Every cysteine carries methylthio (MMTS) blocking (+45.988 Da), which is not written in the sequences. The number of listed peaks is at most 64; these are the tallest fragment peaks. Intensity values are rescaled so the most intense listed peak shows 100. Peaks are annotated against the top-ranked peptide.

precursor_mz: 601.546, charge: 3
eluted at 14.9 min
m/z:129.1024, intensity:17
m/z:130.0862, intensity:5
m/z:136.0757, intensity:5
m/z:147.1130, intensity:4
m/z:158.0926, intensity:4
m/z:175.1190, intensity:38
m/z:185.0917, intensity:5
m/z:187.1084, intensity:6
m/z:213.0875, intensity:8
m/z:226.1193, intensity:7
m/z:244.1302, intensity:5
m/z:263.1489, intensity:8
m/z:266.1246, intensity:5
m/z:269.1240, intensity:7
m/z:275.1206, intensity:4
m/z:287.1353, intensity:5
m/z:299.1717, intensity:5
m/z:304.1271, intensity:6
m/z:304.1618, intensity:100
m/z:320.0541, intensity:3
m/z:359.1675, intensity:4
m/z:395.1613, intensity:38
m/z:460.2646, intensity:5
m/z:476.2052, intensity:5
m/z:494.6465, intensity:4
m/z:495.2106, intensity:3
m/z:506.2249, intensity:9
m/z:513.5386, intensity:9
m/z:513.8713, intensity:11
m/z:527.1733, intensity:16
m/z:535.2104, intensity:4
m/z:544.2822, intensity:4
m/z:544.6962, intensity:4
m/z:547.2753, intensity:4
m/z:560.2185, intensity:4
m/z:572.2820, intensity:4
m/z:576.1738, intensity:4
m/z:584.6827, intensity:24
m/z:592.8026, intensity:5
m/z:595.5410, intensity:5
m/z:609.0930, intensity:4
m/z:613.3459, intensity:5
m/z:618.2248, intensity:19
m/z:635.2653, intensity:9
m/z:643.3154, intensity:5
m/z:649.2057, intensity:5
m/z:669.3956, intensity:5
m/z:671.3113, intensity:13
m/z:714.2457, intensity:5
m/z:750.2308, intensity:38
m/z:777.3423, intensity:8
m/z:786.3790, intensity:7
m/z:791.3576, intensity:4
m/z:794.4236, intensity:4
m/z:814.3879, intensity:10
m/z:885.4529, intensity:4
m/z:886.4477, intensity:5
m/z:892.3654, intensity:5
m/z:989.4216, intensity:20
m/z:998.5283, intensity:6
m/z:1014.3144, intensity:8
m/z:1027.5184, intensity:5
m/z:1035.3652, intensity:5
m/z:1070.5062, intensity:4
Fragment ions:
| m/z | ion |
|---|---|
| 158.09 | y1-NH3 |
| 175.12 | y1 |
| 185.09 | int(PD-CO) |
| 213.09 | int(PD) |
| 287.14 | y2-NH3 |
| 304.16 | y2 |
| 395.16 | b6++ |
| 506.22 | y4 |
| 513.54 | y12+++ |
| 513.87 | y12+++ 13C |
| 527.17 | b8++ |
| 576.17 | b9-NH3++ |
| 584.68 | b9++ |
| 595.54 | prec-H2O+++ |
| 635.27 | y5 |
| 649.21 | b10++ |
| 750.23 | b12++ |
| 1014.31 | y8 |
Sequences that fit:
- CDRRPDCDDESDER - highly likely
Modified residues: only the fixed ones
Chemical formula: C64H103N23O30S4
Monoisotopic mass: 1801.6124 Da
Matched intensity: 55%
Backbone bonds with an ion: 7 of 13
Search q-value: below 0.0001
Protein: Very low-density lipoprotein receptor-like (LOC103518120, A0A3Q0JGI2)
Location: 175-188
Protein's organism: Diaphorina citri

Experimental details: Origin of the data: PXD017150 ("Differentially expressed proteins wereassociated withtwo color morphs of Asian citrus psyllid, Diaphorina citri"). Origin (species): Diaphorina citri. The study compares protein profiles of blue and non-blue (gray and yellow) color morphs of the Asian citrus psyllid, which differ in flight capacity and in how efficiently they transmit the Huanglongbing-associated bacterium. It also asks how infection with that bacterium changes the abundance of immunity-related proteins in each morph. The proteins had been digested by trypsin. Run on Q Exactive.